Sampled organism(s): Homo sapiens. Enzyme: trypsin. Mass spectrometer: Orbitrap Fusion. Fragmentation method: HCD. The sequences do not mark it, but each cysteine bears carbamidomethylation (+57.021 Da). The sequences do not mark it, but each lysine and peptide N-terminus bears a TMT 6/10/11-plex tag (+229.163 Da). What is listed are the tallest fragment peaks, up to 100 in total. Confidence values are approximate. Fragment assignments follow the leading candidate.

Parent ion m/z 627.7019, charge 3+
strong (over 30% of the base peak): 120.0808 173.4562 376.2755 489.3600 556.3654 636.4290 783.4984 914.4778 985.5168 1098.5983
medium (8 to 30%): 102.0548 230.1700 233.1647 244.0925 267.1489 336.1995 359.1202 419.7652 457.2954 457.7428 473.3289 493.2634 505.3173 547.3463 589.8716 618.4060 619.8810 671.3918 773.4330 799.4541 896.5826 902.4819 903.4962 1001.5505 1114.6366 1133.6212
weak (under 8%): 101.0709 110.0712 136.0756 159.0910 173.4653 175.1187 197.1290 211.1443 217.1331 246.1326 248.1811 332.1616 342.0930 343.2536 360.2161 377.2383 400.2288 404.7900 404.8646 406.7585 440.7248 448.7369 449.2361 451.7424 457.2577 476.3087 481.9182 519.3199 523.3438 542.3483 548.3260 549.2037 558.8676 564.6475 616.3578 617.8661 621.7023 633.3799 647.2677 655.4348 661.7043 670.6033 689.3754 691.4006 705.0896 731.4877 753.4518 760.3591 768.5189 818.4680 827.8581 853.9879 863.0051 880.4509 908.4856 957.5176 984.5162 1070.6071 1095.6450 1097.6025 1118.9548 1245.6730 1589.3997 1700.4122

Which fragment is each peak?
y1+ (376.2755) | y2+ (489.3600) | y3+ (636.4290) | y4+ (783.4984) | y5+ (896.5826) | b1+ (343.2536) | b2+ (457.2954) | b3+ (556.3654) | b4+ (671.3918) | b5+ (799.4541) | b6+ (914.4778) | b7+ (985.5168) | b8+ (1098.5983) | b9+ (1245.6730) | a7+ (957.5176) | a8+ (1070.6071) | precursor-H2O+++ (621.7023) | int(DQ) (244.0925) | int(DQD) (359.1202) | imm Q (101.0709) | imm F (120.0808) | intact tag (230.1700)

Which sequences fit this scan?
LNVDQDALFFLK (99%)

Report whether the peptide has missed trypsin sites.
No.

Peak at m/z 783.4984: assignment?
The annotation at m/z 783.4984 is y4+, which stands for the last 4 residues (FFLK), charge 1+.

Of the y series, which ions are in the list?
y1, y2, y3, y4 and y5.

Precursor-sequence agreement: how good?
Expected m/z 627.7011; deviation +1.3 ppm.